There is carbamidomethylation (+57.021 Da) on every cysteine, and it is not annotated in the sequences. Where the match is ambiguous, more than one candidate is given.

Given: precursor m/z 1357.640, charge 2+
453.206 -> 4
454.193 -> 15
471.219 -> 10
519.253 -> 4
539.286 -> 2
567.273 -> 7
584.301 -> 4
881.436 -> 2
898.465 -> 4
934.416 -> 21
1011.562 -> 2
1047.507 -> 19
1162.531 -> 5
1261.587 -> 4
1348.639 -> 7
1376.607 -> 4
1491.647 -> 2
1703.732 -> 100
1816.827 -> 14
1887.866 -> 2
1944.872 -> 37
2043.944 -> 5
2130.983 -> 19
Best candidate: QNLDISVGALPDDDVDIGAGTEGSAER [99%]
Monoisotopic mass: 2713.2679 Da | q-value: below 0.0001 | Source protein: Probable periplasmic serine endoprotease DegP-like (PP_1430, Q88MY8) | Organism: Pseudomonas putida | Neutral mass: 2713.265 Da | Residues the ladder does not order: Q1-D4, P11-D12, G18-E22, G23-R27
Assignments:
453.206 -> 4 b(4)-H2O
454.193 -> 15 b(4)-NH3
471.219 -> 10 b(4)
519.253 -> 4 y(5)
539.286 -> 2 ?
567.273 -> 7 b(5)-NH3
584.301 -> 4 b(5)
881.436 -> 2 b(9)-NH3
898.465 -> 4 b(9)
934.416 -> 21 y(10)
1011.562 -> 2 b(10)
1047.507 -> 19 y(11)
1162.531 -> 5 y(12)
1261.587 -> 4 y(13)
1348.639 -> 7 parent-H2O++
1376.607 -> 4 y(14)
1491.647 -> 2 y(15)
1703.732 -> 100 y(17)
1816.827 -> 14 y(18)
1887.866 -> 2 y(19)
1944.872 -> 37 y(20)
2043.944 -> 5 y(21)
2130.983 -> 19 y(22)

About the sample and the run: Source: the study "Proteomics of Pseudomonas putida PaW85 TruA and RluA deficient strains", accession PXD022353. Taxonomy: Pseudomonas putida KT2440. Sample details: strain: PaW85 (KT2440 isogenic); material: whole cells; genotype: wild type; medium: M9 glucose + casamino acids; time: mid-log phase. Protein cleavage by trypsin. Spectrometer: LTQ Orbitrap XL.